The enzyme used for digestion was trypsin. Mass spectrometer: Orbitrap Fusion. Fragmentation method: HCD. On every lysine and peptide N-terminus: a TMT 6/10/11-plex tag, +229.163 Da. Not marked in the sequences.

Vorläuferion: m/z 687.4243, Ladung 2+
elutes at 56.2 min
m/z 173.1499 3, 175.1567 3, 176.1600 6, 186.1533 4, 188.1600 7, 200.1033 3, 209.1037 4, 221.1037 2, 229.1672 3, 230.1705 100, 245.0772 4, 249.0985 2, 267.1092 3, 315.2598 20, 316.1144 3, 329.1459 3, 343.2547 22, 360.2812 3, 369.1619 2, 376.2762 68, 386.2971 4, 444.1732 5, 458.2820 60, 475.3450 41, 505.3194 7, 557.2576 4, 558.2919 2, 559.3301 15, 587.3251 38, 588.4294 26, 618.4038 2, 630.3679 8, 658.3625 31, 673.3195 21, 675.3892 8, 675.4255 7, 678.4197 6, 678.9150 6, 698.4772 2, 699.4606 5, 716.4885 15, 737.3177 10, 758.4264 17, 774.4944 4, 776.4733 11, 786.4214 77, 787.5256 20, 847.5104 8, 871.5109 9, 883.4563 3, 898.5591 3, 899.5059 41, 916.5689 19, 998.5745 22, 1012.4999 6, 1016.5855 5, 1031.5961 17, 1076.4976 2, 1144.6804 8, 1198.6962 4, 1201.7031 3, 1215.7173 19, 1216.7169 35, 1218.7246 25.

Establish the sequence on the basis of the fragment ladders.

Precursor m/z 687.4243, charge 2+, neutral mass 1372.834 Da.

The y series goes from the C-terminus, and its starting value is water plus a proton (19.018):
y1 376.2762: +357.2584 = K(+229.16)
y2 475.3450: +99.0688 = V
y3 588.4294: +113.0844 = L/I
y4 716.4885: +128.0591 = Q
y5 787.5256: +71.0371 = A
y6 916.5689: +129.0433 = E
y7 1031.5961: +115.0272 = D
Step from the last y ion to MH+: 342.25 = L/I with the terminal +229.16

From a start of one proton (1.007), the b ions read from the N-terminal end:
b1 343.2547: +342.2474 = L/I with the terminal +229.16
b2 458.2820: +115.0273 = D
b3 587.3251: +129.0431 = E
b4 658.3625: +71.0374 = A
b5 786.4214: +128.0589 = Q
b6 899.5059: +113.0845 = L/I
b7 998.5745: +99.0686 = V
Step from the final b ion to the whole peptide (MH+ - H2O): 357.26 = K(+229.16)

LDEAQIVK, calculated mass 1372.833 Da, is the peptide that was matched. The mass differences alone cannot distinguish L from I.

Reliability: near certain, 99%
Explained peaks: tag ion at 230.1705; b5 at 786.4214; y1 at 376.2762; b2 at 458.2820; y2 at 475.3450; b6 at 899.5059; b3 at 587.3251; b4 at 658.3625; y3 at 588.4294; b1 at 343.2547; b7 at 998.5745; a1 at 315.2598; y5 at 787.5256; y6 at 916.5689; y7 at 1031.5961; a5 at 758.4264; y4 at 716.4885; a3 at 559.3301; a6 at 871.5109; a4 at 630.3679; precursor-NH3++ at 678.9150; precursor-H2O++ at 678.4197; internal-DEAQ at 444.1732; y4-NH3 at 699.4606; internal-DE at 245.0772; internal-DEA at 316.1144; y6-H2O at 898.5591; internal-EAQ at 329.1459; internal-AQ at 200.1033; y4-H2O at 698.4772
Probable co-eluting peptide: MM[Oxidation]NDPLEHATGIEK (3+, m/z 687.36): y2 at 505.3194; y3 at 618.4038; y4 at 675.4255; b4 at 737.3177; y5 at 776.4733; y6 at 847.5104; b7 at 1076.4976